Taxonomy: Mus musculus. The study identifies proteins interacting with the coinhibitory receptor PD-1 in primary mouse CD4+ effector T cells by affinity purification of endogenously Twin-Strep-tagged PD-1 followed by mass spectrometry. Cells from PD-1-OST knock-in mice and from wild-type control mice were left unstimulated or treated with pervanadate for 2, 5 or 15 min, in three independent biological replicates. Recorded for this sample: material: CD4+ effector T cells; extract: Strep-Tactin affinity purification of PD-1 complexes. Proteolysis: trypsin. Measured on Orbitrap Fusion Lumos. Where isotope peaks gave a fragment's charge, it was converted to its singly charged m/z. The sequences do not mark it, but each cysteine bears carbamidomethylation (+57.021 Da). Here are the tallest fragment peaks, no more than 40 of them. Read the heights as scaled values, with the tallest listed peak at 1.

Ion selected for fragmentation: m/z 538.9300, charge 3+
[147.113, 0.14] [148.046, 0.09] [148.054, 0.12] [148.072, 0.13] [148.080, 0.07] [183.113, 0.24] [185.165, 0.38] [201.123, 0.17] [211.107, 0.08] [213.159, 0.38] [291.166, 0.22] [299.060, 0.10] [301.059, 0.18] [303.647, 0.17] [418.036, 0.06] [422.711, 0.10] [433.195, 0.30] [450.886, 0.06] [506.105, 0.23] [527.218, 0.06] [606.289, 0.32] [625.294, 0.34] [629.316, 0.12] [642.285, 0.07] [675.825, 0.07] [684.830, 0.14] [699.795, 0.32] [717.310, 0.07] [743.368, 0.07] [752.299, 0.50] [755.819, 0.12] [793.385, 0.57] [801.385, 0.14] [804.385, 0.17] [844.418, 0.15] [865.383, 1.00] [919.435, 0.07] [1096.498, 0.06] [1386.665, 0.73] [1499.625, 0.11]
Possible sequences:
1) EVEERPAPTPW[Dioxidation]GSK (prob. 85%)
2) other (prob. 15%)
Formula: C70H107N19O25 | Calculated monoisotopic mass: 1613.7685 Da | Bonds covered: 7 of 13 | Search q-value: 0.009 | Neutral mass: 1613.768 Da
Identified fragments: 147.113 y1 | 201.123 a2 | 211.107 b2-H2O | 291.166 y3 | 303.647 y5²⁺ | 606.289 y5 | 625.294 b5-H2O | 629.316 y11²⁺ | 684.830 y12-H2O²⁺ | 743.368 y13²⁺ | 793.385 b7-H2O | 804.385 y7 | 1386.665 y12